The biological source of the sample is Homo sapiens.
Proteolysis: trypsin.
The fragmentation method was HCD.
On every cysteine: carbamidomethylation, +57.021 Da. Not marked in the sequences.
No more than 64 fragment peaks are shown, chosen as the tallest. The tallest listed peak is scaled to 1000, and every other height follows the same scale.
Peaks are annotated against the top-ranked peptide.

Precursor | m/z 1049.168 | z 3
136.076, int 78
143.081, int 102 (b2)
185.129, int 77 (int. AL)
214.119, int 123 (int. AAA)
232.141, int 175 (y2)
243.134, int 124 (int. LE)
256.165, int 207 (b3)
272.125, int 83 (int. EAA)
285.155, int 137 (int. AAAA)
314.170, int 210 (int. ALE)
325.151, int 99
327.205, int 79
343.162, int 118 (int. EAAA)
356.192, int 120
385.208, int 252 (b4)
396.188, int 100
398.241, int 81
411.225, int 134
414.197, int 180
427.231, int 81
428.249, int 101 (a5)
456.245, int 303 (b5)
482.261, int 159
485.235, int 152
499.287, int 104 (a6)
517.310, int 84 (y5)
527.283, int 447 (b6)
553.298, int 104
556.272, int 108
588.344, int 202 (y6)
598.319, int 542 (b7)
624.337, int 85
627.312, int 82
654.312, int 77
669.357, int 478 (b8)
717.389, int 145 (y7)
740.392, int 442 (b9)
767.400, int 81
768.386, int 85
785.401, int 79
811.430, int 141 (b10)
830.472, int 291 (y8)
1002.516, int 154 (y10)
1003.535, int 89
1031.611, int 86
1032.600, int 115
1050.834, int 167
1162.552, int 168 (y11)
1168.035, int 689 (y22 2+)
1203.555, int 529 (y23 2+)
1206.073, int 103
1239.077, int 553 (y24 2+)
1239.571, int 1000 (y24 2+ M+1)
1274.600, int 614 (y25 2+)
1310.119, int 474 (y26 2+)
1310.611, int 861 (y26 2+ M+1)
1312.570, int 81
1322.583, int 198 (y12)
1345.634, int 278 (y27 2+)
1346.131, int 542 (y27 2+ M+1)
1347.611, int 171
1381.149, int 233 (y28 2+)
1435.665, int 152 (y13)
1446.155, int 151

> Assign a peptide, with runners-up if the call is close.
AALEAAAAAAPERGGGSCVLCCGDLEATALGR
Posterior probability: 99%

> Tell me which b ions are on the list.
b2, b3, b4, b5, b6, b7, b8, b9 and b10.